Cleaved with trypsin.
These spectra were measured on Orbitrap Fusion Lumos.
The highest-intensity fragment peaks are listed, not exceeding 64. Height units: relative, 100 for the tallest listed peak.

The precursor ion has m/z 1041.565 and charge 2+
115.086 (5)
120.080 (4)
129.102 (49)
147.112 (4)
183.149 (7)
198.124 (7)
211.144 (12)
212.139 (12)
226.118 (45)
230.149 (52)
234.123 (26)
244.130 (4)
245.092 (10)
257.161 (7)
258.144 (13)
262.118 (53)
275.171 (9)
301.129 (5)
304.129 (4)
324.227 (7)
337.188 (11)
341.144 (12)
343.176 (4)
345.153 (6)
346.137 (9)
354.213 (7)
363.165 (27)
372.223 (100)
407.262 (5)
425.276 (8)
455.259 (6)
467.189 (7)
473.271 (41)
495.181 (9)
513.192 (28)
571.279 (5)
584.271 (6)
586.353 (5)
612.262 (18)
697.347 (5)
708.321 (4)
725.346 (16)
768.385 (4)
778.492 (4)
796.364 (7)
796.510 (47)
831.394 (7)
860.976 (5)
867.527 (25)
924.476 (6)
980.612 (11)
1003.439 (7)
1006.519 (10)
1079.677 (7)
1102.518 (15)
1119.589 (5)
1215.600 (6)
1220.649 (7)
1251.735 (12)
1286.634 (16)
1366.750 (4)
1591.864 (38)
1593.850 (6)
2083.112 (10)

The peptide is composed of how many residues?
Residue count: 19.

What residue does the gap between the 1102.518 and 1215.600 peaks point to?
The peaks are 113.082 apart, matching leucine or isoleucine (L/I) with residue mass 113.084.

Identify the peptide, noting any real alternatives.
NFTKPQDGDVIAPLITPQK
Match probability: 99%

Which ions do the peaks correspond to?
ion	m/z
imm. F	120.080
y1-H2O	129.102
y1	147.112
int PL-CO	183.149
int PQ-CO	198.124
int PL	211.144
int TK-H2O	212.139
int PQ	226.118
int TK	230.149
a2	234.123
b2-NH3	245.092
y2-H2O	257.161
y2-NH3	258.144
b2	262.118
y2	275.171
int PLI	324.227
int PQD	341.144
b3-H2O	345.153
b3-NH3	346.137
y3-H2O	354.213
b3	363.165
y3	372.223
int PLIT	425.276
y4-H2O	455.259
y4	473.271
int PQDGD	513.192
y5	586.353
int PQDGDV	612.262
b7	831.394
y8	867.527
y9	980.612
b9	1003.439
y10	1079.677
b10	1102.518
b11	1215.600
y12	1251.735
b12	1286.634
y13	1366.750
y15	1591.864

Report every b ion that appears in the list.
b2, b3, b7, b9, b10, b11 and b12.

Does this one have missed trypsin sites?
Count: 0.

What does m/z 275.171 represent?
The peak at m/z 275.171 is assigned to y2, which represents the last 2 residues (QK), charge 1+.

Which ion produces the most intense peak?
That peak, m/z 372.223, is y3: the last 3 residues (PQK), charge 1+.